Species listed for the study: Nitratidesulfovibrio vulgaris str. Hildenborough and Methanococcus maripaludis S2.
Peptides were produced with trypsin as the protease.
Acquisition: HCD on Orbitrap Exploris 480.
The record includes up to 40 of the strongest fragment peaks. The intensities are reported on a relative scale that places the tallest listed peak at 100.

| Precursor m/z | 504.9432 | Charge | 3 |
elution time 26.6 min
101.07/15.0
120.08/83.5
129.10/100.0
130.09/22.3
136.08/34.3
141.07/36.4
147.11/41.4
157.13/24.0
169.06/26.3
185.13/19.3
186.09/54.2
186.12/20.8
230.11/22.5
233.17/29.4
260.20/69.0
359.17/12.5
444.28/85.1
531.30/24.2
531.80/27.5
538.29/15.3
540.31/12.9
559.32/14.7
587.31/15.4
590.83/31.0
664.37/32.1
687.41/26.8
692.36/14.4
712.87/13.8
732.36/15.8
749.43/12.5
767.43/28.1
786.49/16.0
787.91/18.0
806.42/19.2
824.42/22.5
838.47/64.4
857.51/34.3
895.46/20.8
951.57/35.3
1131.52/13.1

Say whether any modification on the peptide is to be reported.
No reportable modification.

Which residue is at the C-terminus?
K, that is, lysine.

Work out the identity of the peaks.
147.11 (y1), 260.20 (y2), 538.29 (y4), 767.43 (y6), 838.47 (y7), 540.31 (y9^2), 590.83 (y10^2), 664.37 (y11^2), 186.09 (b2), 129.10 (y1-18), 130.09 (y1-17), 531.30 (y9-18^2), 531.80 (y9-17^2), 712.87 (y12-17^2), 169.06 (b2-17), 157.13 (int(IA-28)), 185.13 (int(IA)), 230.11 (int(TQ)), 101.07 (Imm-Q), 120.08 (Imm-F), 136.08 (Imm-Y)

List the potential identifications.
ANFTQIATKYDLK (99%)

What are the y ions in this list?
y1, y2, y4, y6, y7, y9, y10 and y11.

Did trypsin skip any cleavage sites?
Count: 1. Location: after K9.

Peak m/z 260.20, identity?
mz=260.20; ion=y2; description=the last 2 residues (LK), charge 1+